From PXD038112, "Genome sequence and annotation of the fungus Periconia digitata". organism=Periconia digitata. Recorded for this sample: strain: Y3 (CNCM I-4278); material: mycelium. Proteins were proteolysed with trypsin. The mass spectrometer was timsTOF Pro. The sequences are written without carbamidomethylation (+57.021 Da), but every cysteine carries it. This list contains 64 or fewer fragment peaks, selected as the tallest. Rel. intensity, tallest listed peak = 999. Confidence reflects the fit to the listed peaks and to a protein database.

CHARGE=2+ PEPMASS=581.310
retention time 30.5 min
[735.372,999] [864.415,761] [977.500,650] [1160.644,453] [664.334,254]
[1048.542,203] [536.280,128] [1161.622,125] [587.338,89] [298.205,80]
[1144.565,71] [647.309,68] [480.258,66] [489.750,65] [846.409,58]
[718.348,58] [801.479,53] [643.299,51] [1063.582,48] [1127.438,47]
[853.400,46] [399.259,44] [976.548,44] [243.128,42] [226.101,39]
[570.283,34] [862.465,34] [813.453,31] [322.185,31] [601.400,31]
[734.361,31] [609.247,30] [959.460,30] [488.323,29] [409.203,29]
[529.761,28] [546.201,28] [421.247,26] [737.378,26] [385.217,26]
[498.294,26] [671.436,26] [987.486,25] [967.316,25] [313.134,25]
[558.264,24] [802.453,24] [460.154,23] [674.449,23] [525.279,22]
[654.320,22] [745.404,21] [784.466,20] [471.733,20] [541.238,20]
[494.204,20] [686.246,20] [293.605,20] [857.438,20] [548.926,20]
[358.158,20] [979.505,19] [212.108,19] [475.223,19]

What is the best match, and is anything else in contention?
LALEAQDVFR, 99%

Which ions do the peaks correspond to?
- y2, 322.185
- y3, 421.247
- y4, 536.280
- y5, 664.334
- y6, 735.372
- y7, 864.415
- y8, 977.500
- y9, 1048.542
- b5, 498.294
- y5-17, 647.309
- y6-17, 718.348
- y7-18, 846.409
- prec, 1161.622

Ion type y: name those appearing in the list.
y2, y3, y4, y5, y6, y7, y8 and y9.

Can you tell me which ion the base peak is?
m/z 735.372 is due to y6, that is, the last 6 residues (AQDVFR), charge 1+.

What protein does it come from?
FAD dependent oxidoreductase domain-containing protein (PDIGIT_LOCUS15196, A0A9W4UTX3), residues 68 to 77.

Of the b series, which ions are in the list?
b5.